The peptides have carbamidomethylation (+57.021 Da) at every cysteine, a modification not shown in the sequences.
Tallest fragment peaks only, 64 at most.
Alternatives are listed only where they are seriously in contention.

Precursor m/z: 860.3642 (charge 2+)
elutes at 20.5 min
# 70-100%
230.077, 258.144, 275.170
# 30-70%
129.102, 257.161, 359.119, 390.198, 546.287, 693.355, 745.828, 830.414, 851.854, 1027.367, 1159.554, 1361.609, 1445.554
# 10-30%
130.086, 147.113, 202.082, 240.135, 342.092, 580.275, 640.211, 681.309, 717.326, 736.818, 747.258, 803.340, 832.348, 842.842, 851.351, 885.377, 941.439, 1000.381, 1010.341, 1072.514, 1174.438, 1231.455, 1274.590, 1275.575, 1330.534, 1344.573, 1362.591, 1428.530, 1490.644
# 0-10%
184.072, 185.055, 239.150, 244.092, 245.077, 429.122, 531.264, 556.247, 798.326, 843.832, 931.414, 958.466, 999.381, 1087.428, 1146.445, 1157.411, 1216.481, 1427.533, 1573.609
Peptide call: NDESDSNQHFGVDQK
Probability correct: 99%
Other possibilities: none in contention
Modified residues: none
Mass error: +0.4 ppm
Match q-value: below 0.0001
Neutral mass: 1718.714 Da
Order taken from the database: S4-D5
Ions assigned:
m/z 147.11: y1+
m/z 275.17: y2+
m/z 390.20: y3+
m/z 546.29: y5+
m/z 693.36: y6+
m/z 830.41: y7+
m/z 958.47: y8+
m/z 1072.51: y9+
m/z 1159.55: y10+
m/z 580.28: y10++
m/z 1361.61: y12+
m/z 681.31: y12++
m/z 1490.64: y13+
m/z 745.83: y13++
m/z 803.34: y14++
m/z 230.08: b2+
m/z 359.12: b3+
m/z 1027.37: b9+
m/z 1174.44: b10+
m/z 1231.46: b11+
m/z 1330.53: b12+
m/z 1445.55: b13+
m/z 1573.61: b14+
m/z 129.10: y1-H2O+
m/z 130.09: y1-NH3+
m/z 257.16: y2-H2O+
m/z 258.14: y2-NH3+
m/z 941.44: y8-NH3+
m/z 1344.57: y12-NH3+
m/z 736.82: y13-H2O++
m/z 342.09: b3-NH3+
m/z 429.12: b4-NH3+
m/z 1010.34: b9-NH3+
m/z 1157.41: b10-NH3+
m/z 1427.53: b13-H2O+
m/z 1428.53: b13-NH3+
m/z 202.08: a2+
m/z 999.38: a9+
m/z 1146.45: a10+
m/z 851.35: parent-H2O++
m/z 851.85: parent-NH3++
m/z 244.09: internal DQ
m/z 245.08: internal DE

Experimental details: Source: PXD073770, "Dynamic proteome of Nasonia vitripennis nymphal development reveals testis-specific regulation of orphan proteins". Species sampled: Nasonia vitripennis. Proteolysis: trypsin. Acquisition instrument: Q Exactive HF.